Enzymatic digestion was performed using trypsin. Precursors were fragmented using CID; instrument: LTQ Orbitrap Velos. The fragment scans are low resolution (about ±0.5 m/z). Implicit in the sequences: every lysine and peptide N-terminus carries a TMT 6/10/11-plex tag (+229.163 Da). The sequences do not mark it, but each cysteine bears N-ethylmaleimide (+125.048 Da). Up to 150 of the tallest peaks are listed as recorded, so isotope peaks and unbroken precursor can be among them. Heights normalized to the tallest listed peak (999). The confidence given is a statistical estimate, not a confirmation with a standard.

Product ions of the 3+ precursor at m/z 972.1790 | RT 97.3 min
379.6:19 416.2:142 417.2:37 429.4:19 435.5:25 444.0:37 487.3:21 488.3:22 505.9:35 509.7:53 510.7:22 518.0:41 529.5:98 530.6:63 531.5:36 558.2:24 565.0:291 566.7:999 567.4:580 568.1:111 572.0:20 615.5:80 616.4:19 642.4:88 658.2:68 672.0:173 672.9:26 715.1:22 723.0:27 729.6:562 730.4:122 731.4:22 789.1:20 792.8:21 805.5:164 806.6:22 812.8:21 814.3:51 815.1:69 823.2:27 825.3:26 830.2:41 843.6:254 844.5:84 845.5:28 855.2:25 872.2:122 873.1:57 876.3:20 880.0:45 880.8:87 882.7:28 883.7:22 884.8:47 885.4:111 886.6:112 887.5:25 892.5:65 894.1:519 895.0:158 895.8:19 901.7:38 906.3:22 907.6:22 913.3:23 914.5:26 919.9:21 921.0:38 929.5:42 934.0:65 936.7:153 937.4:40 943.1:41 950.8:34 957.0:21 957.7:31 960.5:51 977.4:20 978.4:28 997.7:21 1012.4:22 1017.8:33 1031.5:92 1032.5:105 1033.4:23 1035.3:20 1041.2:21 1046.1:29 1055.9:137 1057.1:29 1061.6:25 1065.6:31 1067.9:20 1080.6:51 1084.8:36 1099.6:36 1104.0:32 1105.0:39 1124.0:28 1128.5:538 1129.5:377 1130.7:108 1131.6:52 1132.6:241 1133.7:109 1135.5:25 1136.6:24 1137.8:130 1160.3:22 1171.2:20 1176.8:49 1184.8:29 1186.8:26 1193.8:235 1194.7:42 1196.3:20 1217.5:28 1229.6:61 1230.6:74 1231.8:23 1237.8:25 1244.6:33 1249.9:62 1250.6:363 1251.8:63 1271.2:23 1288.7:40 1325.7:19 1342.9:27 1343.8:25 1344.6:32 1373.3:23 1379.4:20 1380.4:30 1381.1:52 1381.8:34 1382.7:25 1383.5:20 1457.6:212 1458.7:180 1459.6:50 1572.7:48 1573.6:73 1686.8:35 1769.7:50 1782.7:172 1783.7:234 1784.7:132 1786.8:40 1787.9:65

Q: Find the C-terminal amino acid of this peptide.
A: R = arginine.

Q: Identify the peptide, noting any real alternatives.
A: KGLEMDPIDCTPPEYILPGSR
Posterior probability: 0.99

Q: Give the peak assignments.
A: 416.2 y(4)+; 417.2 y(4)+ 13C; 529.5 y(5)+; 565.0 y(10)++; 566.7 b(6)++; 642.4 y(6)+; 672.0 b(8)++; 805.5 y(7)+; 806.6 y(7)+ 13C; 843.6 b(10)++ or y(14)++; 885.4 b(11)-NH3++ or b(11)-H2O++; 886.6 b(4)+; 887.5 b(4)+ 13C; 894.1 b(11)++; 1031.5 y(9)+; 1055.9 b(14)++; 1128.5 y(10)+; 1129.5 y(10)+ 13C; 1132.6 b(6)+; 1133.7 b(6)+ 13C; 1193.8 b(16)++; 1250.6 b(17)++; 1457.6 y(12)+ or b(9)+; 1572.7 y(13)+; 1782.7 y(15)+; 1783.7 y(15)+ 13C; 1786.8 b(11)+

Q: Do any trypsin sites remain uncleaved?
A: The missed-cleavage count is 1, with no cut after K1.

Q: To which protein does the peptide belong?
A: Clustered mitochondria protein homolog (Cluh, Q5SW19), residues 175 to 195.

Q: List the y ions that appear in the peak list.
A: y4, y5, y6, y7, y9, y10, y13 and y15.